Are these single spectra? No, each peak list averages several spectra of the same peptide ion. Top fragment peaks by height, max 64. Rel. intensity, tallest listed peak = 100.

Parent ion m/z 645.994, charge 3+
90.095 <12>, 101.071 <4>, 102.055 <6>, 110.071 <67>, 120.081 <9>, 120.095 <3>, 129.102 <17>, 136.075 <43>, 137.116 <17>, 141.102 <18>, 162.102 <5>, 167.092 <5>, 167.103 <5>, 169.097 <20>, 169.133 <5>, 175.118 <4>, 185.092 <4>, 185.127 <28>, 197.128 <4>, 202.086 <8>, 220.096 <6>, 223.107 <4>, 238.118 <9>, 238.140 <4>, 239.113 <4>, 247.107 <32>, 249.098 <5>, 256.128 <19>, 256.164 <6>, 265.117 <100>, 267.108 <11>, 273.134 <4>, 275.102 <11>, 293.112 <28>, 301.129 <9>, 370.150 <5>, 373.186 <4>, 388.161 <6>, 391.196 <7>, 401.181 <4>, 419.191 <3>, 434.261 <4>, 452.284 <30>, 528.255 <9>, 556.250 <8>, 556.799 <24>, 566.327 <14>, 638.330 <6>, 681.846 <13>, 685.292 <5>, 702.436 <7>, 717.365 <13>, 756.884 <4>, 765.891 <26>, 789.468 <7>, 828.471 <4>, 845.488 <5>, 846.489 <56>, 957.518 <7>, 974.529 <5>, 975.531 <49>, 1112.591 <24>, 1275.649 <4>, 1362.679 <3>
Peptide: EYLPASYHEGSK(+8.01)NPVAR(+10.01)
Probability correct: 0.99
Theoretical neutral mass: 1934.9605 Da | Bond coverage: 14 of 16 | Protein: Bifunctional aldehyde-alcohol dehydrogenase AdhE (adhE, P0A9Q7) | Protein positions: 684-700
Fragment ions:
- 265.117: a2
- 110.071: imm(H)
- 846.489: y8
- 975.531: y9
- 136.075: imm(Y)
- 452.284: y4
- 293.112: b2
- 185.127: y1
- 765.891: y14^2
- 556.799: y10^2
- 1112.591: y10
- 169.097: int(PA)
- 256.128: int(PAS)
- 141.102: int(PA-CO)
- 566.327: y5
- 717.365: y13^2
- 681.846: y12^2
- 275.102: b2-H2O
- 267.108: int(HE)
- 301.129: int(YH)
- 238.118: int(PAS-H2O)
- 556.250: int(PASYH)
- 789.468: y7
- 957.518: y9-H2O
- 702.436: y6
- 638.330: y11^2
- 388.161: int(SYH)
- 102.055: a1
- 256.164: y2
- 169.133: int(PV-CO)
- 370.150: int(SYH-H2O)
- 249.098: int(HE-H2O)
- 685.292: int(PASYHE)
- 239.113: int(HE-CO)
- 197.128: int(PV)
- 756.884: y14-H2O^2
- 828.471: y8-H2O
- 1275.649: y11
- 273.134: int(YH-CO)
- 1362.679: y12
- 419.191: int(PASY)

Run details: The sample material stems from Escherichia coli. Fragmentation used: HCD.